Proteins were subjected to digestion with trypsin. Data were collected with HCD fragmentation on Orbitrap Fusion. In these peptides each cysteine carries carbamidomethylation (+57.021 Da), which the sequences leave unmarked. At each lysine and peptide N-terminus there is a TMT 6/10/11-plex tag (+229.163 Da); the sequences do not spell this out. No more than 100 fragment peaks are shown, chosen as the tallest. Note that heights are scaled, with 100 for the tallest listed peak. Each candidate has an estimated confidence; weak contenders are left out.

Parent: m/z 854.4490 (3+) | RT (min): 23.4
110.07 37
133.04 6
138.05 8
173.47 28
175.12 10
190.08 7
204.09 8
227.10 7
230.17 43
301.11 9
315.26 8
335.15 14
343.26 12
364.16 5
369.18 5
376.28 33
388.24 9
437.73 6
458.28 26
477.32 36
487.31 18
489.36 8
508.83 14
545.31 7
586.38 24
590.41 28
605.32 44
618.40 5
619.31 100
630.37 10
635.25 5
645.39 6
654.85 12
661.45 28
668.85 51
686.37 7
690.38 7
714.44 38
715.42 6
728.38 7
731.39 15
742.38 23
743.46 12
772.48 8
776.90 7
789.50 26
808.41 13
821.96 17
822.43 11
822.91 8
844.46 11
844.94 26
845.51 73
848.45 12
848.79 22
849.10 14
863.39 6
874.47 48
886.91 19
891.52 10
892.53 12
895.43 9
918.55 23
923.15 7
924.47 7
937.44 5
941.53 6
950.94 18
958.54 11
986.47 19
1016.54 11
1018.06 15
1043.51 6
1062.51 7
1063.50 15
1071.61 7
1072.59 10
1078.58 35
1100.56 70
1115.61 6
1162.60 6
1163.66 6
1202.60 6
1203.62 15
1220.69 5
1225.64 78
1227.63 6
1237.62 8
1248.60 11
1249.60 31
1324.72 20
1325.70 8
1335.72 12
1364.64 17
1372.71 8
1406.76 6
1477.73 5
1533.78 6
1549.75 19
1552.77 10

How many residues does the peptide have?
18 amino acid residues.

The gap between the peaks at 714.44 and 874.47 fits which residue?
Peak-to-peak difference 160.03; matches cysteine (C) with carbamidomethylation, residue mass 160.03.

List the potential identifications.
SAVVQCPEHVFCEQAITK
Chance of being right: 0.99
Lower-ranked matches: n/a

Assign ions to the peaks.
110.07 -> immonium H, 133.04 -> immonium C(cam), 227.10 -> int. PE, 230.17 -> tag ion, 364.16 -> int. PEH, 376.28 -> y1, 388.24 -> b2, 477.32 -> y2, 487.31 -> b3, 586.38 -> b4, 590.41 -> y3, 619.31 -> b9²⁺, 661.45 -> y4, 668.85 -> b10²⁺, 714.44 -> b5, 731.39 -> y10²⁺, 742.38 -> b11²⁺, 772.48 -> y5-NH3, 789.50 -> y5, 848.45 -> p-H2O³⁺, 848.79 -> p-NH3³⁺, 874.47 -> b6, 886.91 -> b13²⁺, 918.55 -> y6, 924.47 -> y13²⁺, 950.94 -> b14²⁺, 986.47 -> b15²⁺, 1078.58 -> y7, 1100.56 -> b8, 1225.64 -> y8, 1237.62 -> b9, 1324.72 -> y9

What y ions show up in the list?
y1, y2, y3, y4, y5, y6, y7, y8, y9, y10 and y13.

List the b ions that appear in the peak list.
b2, b3, b4, b5, b6, b8, b9, b10, b11, b13, b14 and b15.